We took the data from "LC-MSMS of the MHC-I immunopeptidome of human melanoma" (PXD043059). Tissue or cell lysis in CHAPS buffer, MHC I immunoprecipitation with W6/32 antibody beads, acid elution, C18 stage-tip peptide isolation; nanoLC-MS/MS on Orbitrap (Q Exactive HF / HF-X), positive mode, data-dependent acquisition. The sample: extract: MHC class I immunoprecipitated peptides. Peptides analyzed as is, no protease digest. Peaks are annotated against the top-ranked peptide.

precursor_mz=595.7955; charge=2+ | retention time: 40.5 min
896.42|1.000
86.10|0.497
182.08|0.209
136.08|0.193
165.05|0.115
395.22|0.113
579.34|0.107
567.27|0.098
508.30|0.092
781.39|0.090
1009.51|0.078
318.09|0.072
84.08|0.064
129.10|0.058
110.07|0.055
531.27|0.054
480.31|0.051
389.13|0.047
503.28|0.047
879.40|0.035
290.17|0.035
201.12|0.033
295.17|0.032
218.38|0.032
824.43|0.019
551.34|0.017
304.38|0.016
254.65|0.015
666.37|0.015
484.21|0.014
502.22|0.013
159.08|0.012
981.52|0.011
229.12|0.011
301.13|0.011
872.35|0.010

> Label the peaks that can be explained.
  86.10 imm. L/I
  110.07 imm. H
  136.08 imm. Y
  159.08 internal-AS
  182.08 y1
  201.12 internal-DL-CO
  229.12 internal-DL
  290.17 b5^2
  295.17 y2
  318.09 internal-SDD
  389.13 internal-ASDD
  395.22 b3
  480.31 a4
  508.30 b4
  551.34 a5
  579.34 b5
  666.37 b6
  781.39 b7
  879.40 b8-NH3
  896.42 b8
  981.52 a9
  1009.51 b9

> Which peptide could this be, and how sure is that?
{"RTHLASDDLY": "99%"}

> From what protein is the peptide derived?
Ribosome production factor 2 homolog (RPF2, Q9H7B2), residues 227 to 236.